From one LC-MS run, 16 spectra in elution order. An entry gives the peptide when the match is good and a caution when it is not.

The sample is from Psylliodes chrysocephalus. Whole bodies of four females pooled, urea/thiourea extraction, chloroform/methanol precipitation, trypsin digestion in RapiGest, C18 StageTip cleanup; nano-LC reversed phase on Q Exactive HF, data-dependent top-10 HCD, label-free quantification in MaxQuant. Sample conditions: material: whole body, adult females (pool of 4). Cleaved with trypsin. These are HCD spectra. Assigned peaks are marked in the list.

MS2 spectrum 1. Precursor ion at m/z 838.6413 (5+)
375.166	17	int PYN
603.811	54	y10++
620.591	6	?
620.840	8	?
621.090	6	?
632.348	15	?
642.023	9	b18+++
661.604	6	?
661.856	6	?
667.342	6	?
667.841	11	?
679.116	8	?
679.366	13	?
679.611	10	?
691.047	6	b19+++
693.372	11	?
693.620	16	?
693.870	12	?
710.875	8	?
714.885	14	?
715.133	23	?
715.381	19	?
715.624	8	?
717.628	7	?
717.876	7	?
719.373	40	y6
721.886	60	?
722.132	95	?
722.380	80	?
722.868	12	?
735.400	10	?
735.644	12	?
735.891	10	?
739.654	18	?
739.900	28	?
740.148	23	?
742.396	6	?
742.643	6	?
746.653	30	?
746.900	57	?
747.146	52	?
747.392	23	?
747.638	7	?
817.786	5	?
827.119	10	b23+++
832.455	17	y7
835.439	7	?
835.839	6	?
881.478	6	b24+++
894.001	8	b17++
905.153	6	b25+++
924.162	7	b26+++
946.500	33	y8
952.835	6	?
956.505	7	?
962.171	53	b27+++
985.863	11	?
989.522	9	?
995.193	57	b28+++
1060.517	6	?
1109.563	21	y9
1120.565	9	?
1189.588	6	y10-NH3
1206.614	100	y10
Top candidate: SPNFQKPK(+14.02)PPKPGQVAAHFTLGHYAGNVPYNISGWLEK [doubtful, 10%]; else SPNFQKPKPPK(+14.02)PGQVAAHFTLGHYAGNVPYNISGWLEK [doubtful, 10%]; else SPNFQK(+14.02)PKPPKPGQVAAHFTLGHYAGNVPYNISGWLEK [doubtful, 10%]
The peaks do not settle the modification site.

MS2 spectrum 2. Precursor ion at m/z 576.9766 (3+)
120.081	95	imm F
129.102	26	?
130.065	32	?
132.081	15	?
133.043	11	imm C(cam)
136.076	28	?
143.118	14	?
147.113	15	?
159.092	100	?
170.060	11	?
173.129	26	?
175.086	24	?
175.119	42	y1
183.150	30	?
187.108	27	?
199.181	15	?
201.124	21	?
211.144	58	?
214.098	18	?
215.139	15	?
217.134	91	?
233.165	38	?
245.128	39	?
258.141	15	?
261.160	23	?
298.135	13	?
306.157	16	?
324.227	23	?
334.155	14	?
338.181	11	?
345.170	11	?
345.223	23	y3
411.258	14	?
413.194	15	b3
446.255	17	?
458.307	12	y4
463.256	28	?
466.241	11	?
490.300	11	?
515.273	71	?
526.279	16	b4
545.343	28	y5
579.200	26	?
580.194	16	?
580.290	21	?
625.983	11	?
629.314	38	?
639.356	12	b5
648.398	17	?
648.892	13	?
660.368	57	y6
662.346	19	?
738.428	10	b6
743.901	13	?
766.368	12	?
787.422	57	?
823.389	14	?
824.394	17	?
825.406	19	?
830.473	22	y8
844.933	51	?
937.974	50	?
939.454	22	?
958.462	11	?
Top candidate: QFHIIVC(+57.02)GLDSIVAR isolated at M+1 [fairly confident, 90%]

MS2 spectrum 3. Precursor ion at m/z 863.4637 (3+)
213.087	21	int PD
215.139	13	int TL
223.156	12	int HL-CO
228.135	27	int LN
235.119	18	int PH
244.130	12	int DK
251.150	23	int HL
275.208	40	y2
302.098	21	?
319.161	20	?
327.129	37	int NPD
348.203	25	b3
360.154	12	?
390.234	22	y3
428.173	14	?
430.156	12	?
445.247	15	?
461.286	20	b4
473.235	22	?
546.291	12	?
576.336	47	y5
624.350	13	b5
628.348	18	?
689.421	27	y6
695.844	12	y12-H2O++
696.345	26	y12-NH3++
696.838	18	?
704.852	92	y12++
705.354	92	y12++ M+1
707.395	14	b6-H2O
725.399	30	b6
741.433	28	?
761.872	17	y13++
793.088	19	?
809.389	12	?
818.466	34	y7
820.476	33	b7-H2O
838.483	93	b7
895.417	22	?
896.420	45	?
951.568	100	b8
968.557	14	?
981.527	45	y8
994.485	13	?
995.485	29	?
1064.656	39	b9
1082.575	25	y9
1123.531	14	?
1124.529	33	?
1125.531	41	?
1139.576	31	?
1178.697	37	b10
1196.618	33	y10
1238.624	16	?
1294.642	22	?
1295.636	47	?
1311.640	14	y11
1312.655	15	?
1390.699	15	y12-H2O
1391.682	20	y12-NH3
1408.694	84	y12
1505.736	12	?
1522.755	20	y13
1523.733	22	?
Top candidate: LPHLYTLILNPDNTYEISVDKK isolated at M+2 [confident, 99%]

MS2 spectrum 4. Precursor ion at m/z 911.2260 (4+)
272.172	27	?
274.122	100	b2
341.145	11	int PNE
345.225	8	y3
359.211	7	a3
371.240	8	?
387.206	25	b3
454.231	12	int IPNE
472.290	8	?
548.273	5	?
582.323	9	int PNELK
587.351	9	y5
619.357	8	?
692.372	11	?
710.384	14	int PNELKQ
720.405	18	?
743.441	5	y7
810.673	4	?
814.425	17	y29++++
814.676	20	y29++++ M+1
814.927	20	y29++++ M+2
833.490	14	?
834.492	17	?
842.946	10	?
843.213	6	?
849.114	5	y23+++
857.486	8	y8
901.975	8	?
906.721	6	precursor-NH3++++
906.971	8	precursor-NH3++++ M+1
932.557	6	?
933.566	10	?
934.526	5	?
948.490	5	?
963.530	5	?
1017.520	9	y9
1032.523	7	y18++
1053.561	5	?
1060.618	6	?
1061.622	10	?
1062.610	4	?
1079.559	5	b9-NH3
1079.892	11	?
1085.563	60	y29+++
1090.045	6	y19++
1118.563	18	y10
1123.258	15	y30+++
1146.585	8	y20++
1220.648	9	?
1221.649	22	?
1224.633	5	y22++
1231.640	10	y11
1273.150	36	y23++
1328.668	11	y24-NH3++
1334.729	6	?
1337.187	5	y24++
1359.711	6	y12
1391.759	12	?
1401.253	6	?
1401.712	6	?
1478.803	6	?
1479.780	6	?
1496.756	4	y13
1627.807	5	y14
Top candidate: C(+57.02)IIPNELKQPGVIDSHLVMHQLTC(+57.02)NGVLEGIR isolated at M+1 [fairly confident, 95%]

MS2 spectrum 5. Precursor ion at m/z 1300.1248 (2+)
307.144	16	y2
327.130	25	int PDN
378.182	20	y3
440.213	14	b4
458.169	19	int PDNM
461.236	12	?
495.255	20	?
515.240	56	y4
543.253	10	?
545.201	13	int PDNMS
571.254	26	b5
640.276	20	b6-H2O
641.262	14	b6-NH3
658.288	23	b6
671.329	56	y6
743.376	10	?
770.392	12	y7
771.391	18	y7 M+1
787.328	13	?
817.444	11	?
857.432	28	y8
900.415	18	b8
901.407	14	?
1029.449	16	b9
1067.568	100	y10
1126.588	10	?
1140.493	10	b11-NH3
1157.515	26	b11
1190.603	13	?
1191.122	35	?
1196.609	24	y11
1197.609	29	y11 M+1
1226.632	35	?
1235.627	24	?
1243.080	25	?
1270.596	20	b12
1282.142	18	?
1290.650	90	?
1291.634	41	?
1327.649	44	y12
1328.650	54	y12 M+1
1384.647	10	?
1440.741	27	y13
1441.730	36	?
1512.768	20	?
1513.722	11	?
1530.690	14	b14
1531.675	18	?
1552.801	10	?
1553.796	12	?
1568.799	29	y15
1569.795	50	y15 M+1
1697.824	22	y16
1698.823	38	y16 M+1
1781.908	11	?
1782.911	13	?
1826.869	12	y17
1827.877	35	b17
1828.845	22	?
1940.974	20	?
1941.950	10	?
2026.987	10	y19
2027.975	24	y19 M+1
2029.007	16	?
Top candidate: LPDNMSLEEGAIMEPLSVGVHAC(+57.02)K isolated at M+2 [confident, 99%]

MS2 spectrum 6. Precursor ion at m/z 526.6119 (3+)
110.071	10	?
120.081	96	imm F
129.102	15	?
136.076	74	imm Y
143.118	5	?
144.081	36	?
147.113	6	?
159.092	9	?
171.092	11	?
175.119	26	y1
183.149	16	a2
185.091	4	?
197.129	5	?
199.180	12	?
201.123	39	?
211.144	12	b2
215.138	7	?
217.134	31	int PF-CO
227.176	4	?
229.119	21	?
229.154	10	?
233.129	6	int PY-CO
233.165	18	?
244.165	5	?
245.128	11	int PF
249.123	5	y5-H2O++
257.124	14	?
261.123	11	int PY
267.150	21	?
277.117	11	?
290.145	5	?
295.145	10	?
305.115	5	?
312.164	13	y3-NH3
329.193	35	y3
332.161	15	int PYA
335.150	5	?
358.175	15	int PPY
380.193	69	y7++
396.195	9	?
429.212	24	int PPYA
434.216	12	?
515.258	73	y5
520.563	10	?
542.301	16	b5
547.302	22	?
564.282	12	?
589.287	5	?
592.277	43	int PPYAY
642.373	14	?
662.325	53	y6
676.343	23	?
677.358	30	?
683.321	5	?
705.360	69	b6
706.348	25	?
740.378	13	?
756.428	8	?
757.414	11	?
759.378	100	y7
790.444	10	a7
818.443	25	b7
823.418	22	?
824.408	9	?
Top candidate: IPPYAYLPFGEGPR isolated at M+1 [confident, 99%]

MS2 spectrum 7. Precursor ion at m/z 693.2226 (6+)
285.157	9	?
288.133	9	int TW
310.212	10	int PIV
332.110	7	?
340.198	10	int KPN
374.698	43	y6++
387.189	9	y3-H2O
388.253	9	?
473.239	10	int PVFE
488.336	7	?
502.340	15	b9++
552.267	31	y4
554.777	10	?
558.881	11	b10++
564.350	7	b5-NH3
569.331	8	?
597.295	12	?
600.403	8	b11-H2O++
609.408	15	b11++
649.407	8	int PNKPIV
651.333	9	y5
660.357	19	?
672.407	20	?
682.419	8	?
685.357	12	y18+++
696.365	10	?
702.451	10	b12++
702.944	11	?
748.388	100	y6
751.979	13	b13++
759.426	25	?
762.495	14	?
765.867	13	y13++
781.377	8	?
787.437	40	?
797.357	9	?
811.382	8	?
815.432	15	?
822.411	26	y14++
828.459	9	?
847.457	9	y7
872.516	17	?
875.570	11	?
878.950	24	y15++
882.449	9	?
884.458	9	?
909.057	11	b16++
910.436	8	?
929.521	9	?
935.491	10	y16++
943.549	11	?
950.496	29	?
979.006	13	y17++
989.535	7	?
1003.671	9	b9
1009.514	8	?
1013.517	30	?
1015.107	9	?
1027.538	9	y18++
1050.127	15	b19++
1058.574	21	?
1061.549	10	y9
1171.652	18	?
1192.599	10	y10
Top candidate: IKPNKPIVIITWVGKEPNAPSILLNSHMDVVPVFEEK isolated at M+2 [confident, 98%]

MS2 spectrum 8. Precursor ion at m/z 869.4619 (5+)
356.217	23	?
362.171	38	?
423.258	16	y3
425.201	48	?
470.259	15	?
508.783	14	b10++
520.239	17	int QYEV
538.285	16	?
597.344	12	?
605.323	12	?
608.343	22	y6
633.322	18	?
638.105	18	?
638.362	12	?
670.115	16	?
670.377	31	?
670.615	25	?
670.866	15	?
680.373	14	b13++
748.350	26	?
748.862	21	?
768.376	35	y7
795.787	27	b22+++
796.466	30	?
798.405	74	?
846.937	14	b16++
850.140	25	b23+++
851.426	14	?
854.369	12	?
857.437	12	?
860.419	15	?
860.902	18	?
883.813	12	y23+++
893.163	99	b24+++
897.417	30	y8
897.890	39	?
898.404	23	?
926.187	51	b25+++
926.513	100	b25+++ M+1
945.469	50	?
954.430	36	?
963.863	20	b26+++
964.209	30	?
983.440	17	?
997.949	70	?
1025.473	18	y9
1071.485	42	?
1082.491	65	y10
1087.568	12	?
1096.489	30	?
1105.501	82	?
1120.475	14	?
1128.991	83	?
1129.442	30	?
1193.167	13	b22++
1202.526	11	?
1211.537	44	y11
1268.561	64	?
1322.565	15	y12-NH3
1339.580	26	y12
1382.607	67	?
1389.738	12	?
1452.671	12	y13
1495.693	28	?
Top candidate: HAAISAHLSKPFVFADKPLILQYEVLLQEGQEC(+57.02)GGAYLK isolated at M+2 [fairly confident, 90%]

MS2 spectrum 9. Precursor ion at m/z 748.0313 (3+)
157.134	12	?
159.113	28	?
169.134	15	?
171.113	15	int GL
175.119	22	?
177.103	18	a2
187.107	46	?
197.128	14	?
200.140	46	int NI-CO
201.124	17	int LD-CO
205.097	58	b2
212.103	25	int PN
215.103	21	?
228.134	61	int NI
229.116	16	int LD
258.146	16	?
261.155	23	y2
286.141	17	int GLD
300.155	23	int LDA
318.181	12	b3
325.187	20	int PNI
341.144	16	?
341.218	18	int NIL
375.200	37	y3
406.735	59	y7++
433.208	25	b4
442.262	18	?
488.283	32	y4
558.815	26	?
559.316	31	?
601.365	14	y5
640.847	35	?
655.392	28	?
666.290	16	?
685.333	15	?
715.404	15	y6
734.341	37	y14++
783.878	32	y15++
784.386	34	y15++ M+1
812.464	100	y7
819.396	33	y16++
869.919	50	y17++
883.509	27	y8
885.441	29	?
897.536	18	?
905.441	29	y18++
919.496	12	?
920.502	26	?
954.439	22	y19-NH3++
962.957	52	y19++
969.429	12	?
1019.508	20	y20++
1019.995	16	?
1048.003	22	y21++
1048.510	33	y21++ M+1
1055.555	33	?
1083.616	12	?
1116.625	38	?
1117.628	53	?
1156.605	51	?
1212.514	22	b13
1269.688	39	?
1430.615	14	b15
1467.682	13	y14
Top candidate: FGLDATAVGDEGGFAPNILNNK with a sodium ion in place of a proton (+21.982 Da) (unlocalised) [fairly confident, 90%]

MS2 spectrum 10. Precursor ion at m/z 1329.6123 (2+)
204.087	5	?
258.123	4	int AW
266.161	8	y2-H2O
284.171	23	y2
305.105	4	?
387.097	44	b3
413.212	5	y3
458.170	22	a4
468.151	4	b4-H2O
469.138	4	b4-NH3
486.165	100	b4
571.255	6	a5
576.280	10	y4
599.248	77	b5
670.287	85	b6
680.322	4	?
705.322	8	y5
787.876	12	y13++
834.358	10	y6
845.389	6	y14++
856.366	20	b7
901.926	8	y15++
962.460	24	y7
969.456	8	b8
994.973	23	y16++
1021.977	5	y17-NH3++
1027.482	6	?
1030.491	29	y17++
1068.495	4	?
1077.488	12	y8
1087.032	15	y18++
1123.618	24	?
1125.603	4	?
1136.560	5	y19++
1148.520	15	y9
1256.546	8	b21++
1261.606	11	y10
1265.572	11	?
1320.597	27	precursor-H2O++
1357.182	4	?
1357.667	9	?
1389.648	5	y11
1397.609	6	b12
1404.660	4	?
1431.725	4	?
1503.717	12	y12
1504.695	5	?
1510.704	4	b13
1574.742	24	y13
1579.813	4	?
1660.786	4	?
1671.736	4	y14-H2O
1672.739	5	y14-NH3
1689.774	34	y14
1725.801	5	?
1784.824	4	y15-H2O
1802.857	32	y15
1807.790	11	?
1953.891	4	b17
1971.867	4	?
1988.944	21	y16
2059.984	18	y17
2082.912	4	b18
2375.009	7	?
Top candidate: C(+57.02)N(-17.03)EVIAWLDANQLADKEEYEHK [leaning, 75%]

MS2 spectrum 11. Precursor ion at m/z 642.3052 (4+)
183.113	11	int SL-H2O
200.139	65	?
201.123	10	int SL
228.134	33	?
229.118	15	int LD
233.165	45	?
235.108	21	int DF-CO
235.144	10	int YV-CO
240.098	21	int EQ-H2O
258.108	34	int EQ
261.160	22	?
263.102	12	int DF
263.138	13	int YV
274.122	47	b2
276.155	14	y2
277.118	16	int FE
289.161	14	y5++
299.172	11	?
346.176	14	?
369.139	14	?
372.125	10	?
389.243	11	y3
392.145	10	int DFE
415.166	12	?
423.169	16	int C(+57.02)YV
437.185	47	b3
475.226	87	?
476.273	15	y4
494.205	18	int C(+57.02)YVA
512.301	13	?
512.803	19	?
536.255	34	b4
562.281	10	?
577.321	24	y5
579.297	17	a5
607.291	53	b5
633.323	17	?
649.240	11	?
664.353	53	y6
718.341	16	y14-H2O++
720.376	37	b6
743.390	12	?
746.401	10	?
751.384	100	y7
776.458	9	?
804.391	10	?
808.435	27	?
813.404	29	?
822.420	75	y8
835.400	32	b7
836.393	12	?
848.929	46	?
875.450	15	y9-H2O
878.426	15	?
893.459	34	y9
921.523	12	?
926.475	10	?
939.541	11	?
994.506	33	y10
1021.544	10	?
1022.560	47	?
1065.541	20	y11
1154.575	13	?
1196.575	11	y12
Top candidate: LC(+57.02)YVALDFEQEMATAASSTSLEK isolated at M+2 [confident, 99%]

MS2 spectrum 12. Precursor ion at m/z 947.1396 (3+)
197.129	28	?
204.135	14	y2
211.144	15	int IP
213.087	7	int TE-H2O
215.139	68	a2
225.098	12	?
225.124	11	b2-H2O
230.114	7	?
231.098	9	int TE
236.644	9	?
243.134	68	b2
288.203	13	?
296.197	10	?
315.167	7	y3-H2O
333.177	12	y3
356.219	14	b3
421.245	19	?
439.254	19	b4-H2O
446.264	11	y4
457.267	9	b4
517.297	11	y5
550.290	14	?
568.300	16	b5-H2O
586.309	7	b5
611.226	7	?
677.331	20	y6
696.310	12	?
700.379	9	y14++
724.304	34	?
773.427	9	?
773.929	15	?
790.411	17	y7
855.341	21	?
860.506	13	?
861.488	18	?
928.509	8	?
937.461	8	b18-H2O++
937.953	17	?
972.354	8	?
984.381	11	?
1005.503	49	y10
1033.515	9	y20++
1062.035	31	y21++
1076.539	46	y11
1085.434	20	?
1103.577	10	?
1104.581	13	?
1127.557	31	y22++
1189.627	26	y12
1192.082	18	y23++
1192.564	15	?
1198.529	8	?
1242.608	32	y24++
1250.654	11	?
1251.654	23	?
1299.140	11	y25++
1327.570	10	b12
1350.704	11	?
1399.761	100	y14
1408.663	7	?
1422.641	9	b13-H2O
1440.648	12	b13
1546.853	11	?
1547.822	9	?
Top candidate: ELLTEMGFDGD(-18.01)HIPIIAGSALC(+57.02)ALEGK [tentative, 45%]; else ELLTEMGFD(-18.01)GDHIPIIAGSALC(+57.02)ALEGK [tentative, 40%]
The peaks do not settle the modification site.

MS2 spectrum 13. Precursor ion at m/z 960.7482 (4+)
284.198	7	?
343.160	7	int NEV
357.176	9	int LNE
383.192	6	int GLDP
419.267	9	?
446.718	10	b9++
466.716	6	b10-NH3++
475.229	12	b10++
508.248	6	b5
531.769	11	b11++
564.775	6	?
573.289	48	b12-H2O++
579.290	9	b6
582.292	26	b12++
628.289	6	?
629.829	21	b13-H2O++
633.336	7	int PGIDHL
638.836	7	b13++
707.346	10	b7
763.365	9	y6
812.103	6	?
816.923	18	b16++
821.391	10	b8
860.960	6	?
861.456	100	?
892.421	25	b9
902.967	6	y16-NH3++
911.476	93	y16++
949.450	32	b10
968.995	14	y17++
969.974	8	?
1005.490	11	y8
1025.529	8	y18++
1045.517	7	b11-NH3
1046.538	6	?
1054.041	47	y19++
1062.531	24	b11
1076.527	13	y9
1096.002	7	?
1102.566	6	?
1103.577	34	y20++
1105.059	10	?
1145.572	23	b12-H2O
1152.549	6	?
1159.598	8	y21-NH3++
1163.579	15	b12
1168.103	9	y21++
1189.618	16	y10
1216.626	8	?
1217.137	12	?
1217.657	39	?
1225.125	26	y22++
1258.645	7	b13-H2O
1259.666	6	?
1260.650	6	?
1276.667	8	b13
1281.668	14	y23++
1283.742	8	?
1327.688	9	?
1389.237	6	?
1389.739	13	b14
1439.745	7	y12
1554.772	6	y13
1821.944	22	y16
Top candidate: GLHEAAQNAGITILNEVGLDPGIDHLLALEC(+57.02)IEDVK isolated at M+2 [confident, 99%]

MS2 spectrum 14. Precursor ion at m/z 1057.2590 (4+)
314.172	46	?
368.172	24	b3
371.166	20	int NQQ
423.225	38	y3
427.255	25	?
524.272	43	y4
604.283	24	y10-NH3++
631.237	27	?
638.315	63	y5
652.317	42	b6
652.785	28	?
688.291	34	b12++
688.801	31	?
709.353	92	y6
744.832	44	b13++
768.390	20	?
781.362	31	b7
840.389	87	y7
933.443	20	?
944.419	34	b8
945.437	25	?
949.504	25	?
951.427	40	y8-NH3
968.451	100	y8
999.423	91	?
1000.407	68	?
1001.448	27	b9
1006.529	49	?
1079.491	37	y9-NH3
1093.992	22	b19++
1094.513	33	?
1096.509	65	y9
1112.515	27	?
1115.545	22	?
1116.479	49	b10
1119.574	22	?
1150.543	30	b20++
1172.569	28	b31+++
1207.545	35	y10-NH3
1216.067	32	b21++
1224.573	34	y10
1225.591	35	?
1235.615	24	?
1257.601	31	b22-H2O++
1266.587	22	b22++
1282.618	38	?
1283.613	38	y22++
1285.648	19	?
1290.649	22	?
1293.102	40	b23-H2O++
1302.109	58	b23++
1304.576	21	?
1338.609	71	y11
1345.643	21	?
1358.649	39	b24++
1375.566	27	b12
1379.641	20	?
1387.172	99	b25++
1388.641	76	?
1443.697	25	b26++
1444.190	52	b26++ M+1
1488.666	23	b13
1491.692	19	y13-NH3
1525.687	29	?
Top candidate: MVHNGIEYGDMQLIGEVYHLMTALGINQQQMANTFEK isolated at M+2 [confident, 99%]

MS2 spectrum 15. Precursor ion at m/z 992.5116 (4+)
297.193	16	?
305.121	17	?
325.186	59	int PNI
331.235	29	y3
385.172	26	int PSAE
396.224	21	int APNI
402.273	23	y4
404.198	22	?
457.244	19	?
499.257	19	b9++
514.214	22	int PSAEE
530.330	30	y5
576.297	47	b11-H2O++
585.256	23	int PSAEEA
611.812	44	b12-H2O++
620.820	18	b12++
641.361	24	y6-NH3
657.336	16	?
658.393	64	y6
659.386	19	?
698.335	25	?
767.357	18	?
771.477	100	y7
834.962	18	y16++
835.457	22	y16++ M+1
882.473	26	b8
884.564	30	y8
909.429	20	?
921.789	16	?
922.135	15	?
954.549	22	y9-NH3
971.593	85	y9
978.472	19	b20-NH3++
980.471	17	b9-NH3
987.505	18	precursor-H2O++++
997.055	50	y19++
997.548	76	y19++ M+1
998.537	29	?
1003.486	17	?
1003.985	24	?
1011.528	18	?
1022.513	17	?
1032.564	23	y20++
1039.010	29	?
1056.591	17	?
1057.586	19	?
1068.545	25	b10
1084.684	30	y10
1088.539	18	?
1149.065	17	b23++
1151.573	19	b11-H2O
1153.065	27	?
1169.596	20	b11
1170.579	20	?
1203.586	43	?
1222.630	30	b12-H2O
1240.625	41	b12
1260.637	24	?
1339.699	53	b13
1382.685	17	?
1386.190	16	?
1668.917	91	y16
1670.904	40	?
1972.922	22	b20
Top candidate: VIHTNFGLDATAVGDEGGFAPNIPSAEEALSLIQQAIAK isolated at M+2 [fairly confident, 85%]

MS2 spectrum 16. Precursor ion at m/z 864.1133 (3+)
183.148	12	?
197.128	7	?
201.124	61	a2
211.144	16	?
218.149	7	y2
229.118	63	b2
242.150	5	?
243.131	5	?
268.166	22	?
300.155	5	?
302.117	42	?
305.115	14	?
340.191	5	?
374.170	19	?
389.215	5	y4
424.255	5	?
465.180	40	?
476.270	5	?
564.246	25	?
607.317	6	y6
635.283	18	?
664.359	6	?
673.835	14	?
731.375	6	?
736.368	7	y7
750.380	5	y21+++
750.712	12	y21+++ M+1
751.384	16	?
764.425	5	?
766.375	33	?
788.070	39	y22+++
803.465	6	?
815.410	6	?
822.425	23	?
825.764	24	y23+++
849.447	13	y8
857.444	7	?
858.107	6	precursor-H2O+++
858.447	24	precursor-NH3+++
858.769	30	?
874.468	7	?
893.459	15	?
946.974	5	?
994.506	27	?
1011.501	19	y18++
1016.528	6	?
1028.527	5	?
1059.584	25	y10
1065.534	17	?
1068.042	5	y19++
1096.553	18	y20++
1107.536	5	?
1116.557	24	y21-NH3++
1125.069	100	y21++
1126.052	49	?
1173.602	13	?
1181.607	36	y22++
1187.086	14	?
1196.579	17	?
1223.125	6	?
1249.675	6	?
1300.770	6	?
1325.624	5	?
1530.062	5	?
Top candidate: DLIGGLEQQLLQANPILEAFGNAK + a potassium ion in place of a proton (+37.956 Da) (site open) [tentative, 40%]